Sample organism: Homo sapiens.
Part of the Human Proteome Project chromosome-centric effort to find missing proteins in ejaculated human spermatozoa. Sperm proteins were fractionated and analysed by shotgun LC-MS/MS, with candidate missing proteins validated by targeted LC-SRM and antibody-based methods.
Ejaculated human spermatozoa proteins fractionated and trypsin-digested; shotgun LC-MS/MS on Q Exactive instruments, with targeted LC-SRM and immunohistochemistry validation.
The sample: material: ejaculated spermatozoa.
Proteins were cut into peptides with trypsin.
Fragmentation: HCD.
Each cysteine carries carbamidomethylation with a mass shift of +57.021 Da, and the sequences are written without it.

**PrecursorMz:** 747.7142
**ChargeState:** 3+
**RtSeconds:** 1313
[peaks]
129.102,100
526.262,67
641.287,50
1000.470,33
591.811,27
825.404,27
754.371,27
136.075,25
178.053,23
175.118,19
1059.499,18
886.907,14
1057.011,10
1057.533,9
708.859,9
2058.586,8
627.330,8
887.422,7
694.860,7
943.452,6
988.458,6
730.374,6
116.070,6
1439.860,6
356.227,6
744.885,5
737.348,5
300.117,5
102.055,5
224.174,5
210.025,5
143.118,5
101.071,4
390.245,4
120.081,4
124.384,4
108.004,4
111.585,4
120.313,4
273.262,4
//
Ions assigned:
526.262 → y4
641.287 → y5
1000.470 → y17++
591.811 → b10++
825.404 → y7
754.371 → y6
136.075 → imm Y
175.118 → y1
1059.499 → y9
886.907 → y15++
1057.011 → y18++
708.859 → b12++
627.330 → b11++
943.452 → y16++
988.458 → y8
356.227 → b3
737.348 → y6-NH3
102.055 → imm E
224.174 → b2-H2O
101.071 → imm Q
First choice: KLNIARNEQDAYAIN[Deamidated]SYTR (prob. 0.99)
Mods: deamidation on N15
Precursor mass error: +1.0 ppm
Protein: Acetyl-CoA acetyltransferase, mitochondrial (ACAT1, P24752)
Position in protein: 203-221
Neutral mass: 2240.121 Da
Residues whose order the peaks leave open: A5-D10, S16-T18